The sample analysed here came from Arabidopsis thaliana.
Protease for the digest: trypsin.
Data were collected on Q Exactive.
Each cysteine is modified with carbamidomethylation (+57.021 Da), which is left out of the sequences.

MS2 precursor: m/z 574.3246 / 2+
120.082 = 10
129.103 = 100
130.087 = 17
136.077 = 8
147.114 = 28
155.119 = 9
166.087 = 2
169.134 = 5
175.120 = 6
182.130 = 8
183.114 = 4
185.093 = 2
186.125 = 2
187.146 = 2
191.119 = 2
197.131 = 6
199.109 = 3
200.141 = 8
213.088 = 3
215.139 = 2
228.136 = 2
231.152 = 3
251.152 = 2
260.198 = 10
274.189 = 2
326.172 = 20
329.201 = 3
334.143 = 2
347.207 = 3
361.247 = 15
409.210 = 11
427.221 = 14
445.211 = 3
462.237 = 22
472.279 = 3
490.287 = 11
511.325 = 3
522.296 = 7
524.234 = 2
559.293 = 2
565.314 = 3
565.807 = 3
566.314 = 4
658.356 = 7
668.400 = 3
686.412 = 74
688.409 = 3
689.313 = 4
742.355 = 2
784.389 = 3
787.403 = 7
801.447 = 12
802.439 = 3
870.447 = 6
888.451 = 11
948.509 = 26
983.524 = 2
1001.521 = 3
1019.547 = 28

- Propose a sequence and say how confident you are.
  - KAFDPVETIK (99%)

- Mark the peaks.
  129.103 y1-H2O; 686.412 y6; 147.114 y1; 1019.547 y9; 948.509 y8; 462.237 b4; 326.172 internal PVE; 130.087 y1-NH3; 361.247 y3; 427.221 internal PVET; 801.447 y7; 490.287 y4; 888.451 b8; 260.198 y2; 120.082 Imm-F; 200.141 b2; 182.130 b2-H2O; 787.403 b7; 658.356 b6; 197.131 internal PV; 870.447 b8-H2O; 169.134 internal PV-CO; 183.114 b2-NH3; 566.314 precursor-NH3(2+) M+1; 445.211 b4-NH3; 347.207 b3; 565.807 precursor-NH3(2+); 668.400 y6-H2O; 472.279 y4-H2O; 213.088 internal DP; 565.314 precursor-H2O(2+); 329.201 b3-H2O; 983.524 b9-H2O; 559.293 b5; 187.146 internal TI-CO; 215.139 internal TI; 334.143 internal AFD; 185.093 internal DP-CO

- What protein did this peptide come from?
  Beta carbonic anhydrase 1, chloroplastic (BCA1, P27140), residues 124 to 133 (not unique: other genes encoding it, 2).

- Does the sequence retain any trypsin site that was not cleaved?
  n = 1; after K1.

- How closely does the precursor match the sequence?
  The expected m/z is 574.3215, making the error +5.4 ppm.